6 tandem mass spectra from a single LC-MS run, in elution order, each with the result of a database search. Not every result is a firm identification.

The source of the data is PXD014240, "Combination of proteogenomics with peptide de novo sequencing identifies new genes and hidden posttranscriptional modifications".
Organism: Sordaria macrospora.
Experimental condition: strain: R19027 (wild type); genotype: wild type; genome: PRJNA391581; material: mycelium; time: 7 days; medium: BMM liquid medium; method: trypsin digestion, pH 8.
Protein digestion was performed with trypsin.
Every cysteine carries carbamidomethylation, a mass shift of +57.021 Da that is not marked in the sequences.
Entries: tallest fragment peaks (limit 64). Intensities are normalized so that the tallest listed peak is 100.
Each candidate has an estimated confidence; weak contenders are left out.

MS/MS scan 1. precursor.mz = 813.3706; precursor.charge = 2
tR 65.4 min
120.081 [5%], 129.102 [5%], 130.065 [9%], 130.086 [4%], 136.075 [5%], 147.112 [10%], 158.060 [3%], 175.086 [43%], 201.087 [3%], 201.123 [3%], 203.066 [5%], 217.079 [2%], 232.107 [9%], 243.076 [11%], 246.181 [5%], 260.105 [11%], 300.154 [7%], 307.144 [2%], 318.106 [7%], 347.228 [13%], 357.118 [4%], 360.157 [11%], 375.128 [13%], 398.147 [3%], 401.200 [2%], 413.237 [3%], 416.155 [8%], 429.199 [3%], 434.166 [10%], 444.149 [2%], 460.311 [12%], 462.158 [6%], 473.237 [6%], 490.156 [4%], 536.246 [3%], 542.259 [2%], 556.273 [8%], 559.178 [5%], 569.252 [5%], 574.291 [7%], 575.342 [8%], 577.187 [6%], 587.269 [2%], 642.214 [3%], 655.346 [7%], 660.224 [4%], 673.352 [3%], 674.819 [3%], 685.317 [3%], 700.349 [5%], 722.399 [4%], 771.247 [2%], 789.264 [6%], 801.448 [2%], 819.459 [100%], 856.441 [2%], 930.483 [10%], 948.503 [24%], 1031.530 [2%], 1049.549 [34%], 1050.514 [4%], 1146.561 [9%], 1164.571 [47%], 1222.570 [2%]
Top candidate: SDGW[Oxidation]DTEPFDLTVK
Posterior probability: 75%
Other contenders: none close
Annotated peaks: 120.08 imm. F, 129.10 y1-H2O, 130.09 y1-NH3, 147.11 y1, 201.12 int TV, 203.07 b2, 217.08 int DT, 232.11 int GW[Oxidation]-CO, 246.18 y2, 260.11 int GW[Oxidation], 318.11 int W[Oxidation]D, 347.23 y3, 360.16 int PFD, 375.13 int DGW[Oxidation], 434.17 a4, 444.15 b4-H2O, 460.31 y4, 462.16 b4, 473.24 int PFDL, 490.16 int DGW[Oxidation]D, 559.18 b5-H2O, 575.34 y5, 577.19 b5, 660.22 b6-H2O, 673.35 int PFDLTV, 674.82 y11-H2O(2+), 722.40 y6, 789.26 b7-H2O, 801.45 y7-H2O, 819.46 y7, 930.48 y8-H2O, 948.50 y8, 1031.53 y9-H2O, 1049.55 y9, 1146.56 y10-H2O, 1164.57 y10

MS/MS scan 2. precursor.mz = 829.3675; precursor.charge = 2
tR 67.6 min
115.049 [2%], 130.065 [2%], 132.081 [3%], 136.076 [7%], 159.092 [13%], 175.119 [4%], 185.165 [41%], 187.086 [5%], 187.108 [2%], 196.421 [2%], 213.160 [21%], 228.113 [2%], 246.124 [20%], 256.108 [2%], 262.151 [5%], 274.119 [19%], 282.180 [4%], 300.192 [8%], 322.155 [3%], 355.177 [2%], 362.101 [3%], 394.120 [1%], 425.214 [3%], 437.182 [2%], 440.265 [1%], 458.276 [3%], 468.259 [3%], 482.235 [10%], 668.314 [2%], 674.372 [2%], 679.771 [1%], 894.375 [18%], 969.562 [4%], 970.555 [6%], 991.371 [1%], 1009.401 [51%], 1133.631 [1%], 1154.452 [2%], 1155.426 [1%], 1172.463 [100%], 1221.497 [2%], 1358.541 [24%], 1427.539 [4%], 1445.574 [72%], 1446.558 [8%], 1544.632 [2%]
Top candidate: LVSWYDN[Ammonia-loss]EWGYSR
Posterior probability: 75%
Other contenders: none close
Annotated peaks: 136.08 imm. Y, 159.09 imm. W, 175.12 y1, 185.17 a2, 187.11 int VS, 213.16 b2, 246.12 int SW-CO, 256.11 int SW-H2O, 262.15 y2, 274.12 int SW, 282.18 b3-H2O, 300.19 b3, 425.21 y3, 437.18 int SWY, 468.26 b4-H2O, 482.24 y4, 668.31 y5, 679.77 y10(2+), 894.38 y7, 1009.40 y8, 1154.45 y9-H2O, 1172.46 y9, 1358.54 y10, 1445.57 y11, 1544.63 y12

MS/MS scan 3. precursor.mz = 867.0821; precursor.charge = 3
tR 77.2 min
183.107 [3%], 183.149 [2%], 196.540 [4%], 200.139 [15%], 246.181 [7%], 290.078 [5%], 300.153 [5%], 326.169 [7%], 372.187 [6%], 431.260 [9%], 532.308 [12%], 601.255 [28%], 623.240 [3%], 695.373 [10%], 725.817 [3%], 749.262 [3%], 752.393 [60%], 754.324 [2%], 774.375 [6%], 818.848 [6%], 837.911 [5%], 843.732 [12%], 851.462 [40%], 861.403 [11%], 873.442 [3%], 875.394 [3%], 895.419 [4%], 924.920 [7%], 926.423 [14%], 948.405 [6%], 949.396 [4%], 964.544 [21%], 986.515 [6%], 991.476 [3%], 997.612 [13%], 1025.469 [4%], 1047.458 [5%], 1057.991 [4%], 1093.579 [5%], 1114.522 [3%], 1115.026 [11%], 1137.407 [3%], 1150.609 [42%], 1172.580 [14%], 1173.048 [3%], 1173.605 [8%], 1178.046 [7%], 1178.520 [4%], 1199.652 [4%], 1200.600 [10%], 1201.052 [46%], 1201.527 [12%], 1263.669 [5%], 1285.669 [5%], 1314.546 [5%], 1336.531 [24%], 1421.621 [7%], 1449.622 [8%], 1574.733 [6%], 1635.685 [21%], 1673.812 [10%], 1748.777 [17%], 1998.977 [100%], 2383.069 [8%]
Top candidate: AKGDNDPLDVCEIGELVGYTGQVK and a sodium ion in place of a proton (+21.982 Da), position not fixed by the fragments
Posterior probability: 90%
Other contenders: none close
Annotated peaks: 200.14 b2, 246.18 y2, 300.15 int IGE, 326.17 int DPL, 372.19 b4, 431.26 y4, 532.31 y5, 601.26 b6, 695.37 y6, 752.39 y7, 851.46 y8, 861.40 prec-NH3(3+), 926.42 b9, 964.54 y9, 991.48 y18-NH3(2+), 1025.47 b19-H2O(2+), 1093.58 y10, 1114.52 y20(2+), 1150.61 y11, 1336.53 b12, 1449.62 b13, 1574.73 y14, 1635.69 b15, 1673.81 y15, 1748.78 b16, 1998.98 y18, 2383.07 y22-NH3

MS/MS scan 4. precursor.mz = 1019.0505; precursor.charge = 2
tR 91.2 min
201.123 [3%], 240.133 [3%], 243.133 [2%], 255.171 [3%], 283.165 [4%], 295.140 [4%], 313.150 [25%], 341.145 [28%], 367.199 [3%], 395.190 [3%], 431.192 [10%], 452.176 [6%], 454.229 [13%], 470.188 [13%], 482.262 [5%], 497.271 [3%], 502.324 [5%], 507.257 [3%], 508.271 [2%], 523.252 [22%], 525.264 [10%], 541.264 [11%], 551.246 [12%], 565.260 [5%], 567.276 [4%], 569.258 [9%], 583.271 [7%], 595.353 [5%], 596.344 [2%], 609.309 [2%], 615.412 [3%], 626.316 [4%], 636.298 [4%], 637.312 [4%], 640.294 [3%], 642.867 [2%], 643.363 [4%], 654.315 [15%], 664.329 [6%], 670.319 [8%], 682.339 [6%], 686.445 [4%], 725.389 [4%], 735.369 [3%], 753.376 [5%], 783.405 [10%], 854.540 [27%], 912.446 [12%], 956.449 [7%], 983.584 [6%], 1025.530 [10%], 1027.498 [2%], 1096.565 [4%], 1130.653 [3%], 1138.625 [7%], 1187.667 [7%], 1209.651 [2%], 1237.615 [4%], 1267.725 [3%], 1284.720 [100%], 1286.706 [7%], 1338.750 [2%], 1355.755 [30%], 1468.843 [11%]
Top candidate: EVSD[Dehydrated]GVIAPGFEPAAIEILK
Posterior probability: 65%
Other contenders: EVS[Dehydrated]DGVIAPGFEPAAIEILK (confidence 15%); E[Dehydrated]VSDGVIAPGFEPAAIEILK (confidence 10%)
Annotated peaks for the leading candidate: 201.12 a2, 240.13 int PAA, 243.13 int IE, 341.15 int VSD[Dehydrated]G, 367.20 int D[Dehydrated]GVI, 431.19 int PGFE, 452.18 b5-H2O, 470.19 b5, 482.26 int PAAIE, 502.32 y4, 541.26 a6, 551.25 b6-H2O, 569.26 b6, 615.41 y5, 642.87 y12(2+), 664.33 b7-H2O, 682.34 b7, 686.45 y6, 735.37 b8-H2O, 753.38 b8, 854.54 y8, 983.58 y9, 1130.65 y10, 1187.67 y11, 1284.72 y12, 1338.75 y13-NH3, 1355.76 y13, 1468.84 y14

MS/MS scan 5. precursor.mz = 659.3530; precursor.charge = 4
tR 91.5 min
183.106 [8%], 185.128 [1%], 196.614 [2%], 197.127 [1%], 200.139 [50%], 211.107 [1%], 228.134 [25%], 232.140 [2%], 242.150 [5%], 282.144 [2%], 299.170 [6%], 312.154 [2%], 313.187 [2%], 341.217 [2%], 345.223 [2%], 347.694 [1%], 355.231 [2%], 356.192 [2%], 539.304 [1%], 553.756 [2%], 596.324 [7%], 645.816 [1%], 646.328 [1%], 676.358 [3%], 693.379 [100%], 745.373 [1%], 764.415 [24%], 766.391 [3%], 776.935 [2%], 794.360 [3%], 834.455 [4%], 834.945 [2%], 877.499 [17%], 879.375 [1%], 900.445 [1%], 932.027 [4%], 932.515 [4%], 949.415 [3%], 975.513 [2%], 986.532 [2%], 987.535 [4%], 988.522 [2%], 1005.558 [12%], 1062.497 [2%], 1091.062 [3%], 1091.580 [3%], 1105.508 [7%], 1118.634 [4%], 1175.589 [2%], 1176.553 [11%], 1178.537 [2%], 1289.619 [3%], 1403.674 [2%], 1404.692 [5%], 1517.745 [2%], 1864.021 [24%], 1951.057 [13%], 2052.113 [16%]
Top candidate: NIAGVETSPVDALNLLQLAPGGHLGR with a sodium ion in place of a proton (+21.982 Da); the site is not settled
Posterior probability: 90%
Other contenders: none close
Annotated peaks: 185.13 int IA, 197.13 int PV, 200.14 a2, 211.11 b2-NH3, 228.13 b2, 232.14 y2, 242.15 int LQ, 282.14 b3-NH3, 299.17 b3, 313.19 int QLA, 341.22 int LNL, 345.22 y3, 355.23 int LLQ, 356.19 b4, 539.30 y5, 596.32 y6, 676.36 y7-NH3, 693.38 y7, 764.42 y8, 877.50 y9, 988.52 y10-NH3, 1005.56 y10, 1105.51 b11, 1118.63 y11, 1176.55 b12, 1403.67 b14

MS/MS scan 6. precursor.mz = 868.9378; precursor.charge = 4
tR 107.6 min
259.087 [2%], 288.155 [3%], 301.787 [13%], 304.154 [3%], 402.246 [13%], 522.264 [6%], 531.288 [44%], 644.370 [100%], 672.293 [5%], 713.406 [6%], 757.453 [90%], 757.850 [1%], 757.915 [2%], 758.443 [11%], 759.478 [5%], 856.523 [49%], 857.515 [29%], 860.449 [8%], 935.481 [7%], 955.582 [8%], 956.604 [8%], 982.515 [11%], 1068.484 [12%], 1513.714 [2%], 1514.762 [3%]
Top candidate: SVTFANDCVGPEVEEIVNKADN[Deamidated]GAVVLLENLR
Posterior probability: 40%
Other contenders: SVTFAN[Deamidated]DCVGPEVEEIVNKADNGAVVLLENLR (confidence 10%); SVTFANDCVGPEVEEIVN[Deamidated]KADNGAVVLLENLR (confidence 10%)
Annotated peaks for the leading candidate: 288.16 b3, 402.25 y3, 531.29 y4, 644.37 y5, 757.45 y6, 856.52 y7, 955.58 y8